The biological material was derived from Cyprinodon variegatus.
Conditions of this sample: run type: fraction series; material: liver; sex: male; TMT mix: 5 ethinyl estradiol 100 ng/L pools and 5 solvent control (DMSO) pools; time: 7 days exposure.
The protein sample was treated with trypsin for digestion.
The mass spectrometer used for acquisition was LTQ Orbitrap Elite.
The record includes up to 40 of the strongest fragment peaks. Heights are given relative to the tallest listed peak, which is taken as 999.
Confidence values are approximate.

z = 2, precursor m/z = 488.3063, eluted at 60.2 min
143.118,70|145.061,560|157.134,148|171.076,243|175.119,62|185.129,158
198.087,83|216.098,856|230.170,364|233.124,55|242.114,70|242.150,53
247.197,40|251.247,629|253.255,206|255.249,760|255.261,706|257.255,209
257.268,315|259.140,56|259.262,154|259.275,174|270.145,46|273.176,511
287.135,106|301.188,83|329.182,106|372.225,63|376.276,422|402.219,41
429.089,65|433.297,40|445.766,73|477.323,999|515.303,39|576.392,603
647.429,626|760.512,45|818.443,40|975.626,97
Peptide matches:
  SGALAVTK(+229.16) | 0.99
Mods: a TMT 6/10/11-plex tag on K8 | Elemental formula: C40[13C]4H79N10[15N]O13 | Monoisotopic mass: 974.5963 Da | Bonds covered: 6 of 7 | Observed mass: 974.598 Da | Residues whose order the peaks leave open: S1-G2
Fragment annotation:
143.118,70 "unknown"|145.061,560 "b2"|157.134,148 "internal AL-CO"|171.076,243 "unknown"|175.119,62 "unknown"|185.129,158 "internal AL"
198.087,83 "b3-H2O"|216.098,856 "b3"|230.170,364 "intact tag"|233.124,55 "unknown"|242.114,70 "unknown"|242.150,53 "internal GAL"
247.197,40 "unknown"|251.247,629 "unknown"|253.255,206 "unknown"|255.249,760 "unknown"|255.261,706 "unknown"|257.255,209 "unknown"
257.268,315 "unknown"|259.140,56 "unknown"|259.262,154 "unknown"|259.275,174 "unknown"|270.145,46 "unknown"|273.176,511 "unknown"
287.135,106 "unknown"|301.188,83 "a4"|329.182,106 "b4"|372.225,63 "unknown"|376.276,422 "y1"|402.219,41 "unknown"
429.089,65 "unknown"|433.297,40 "unknown"|445.766,73 "unknown"|477.323,999 "y2"|515.303,39 "unknown"|576.392,603 "y3"
647.429,626 "y4"|760.512,45 "y5"|818.443,40 "unknown"|975.626,97 "unknown"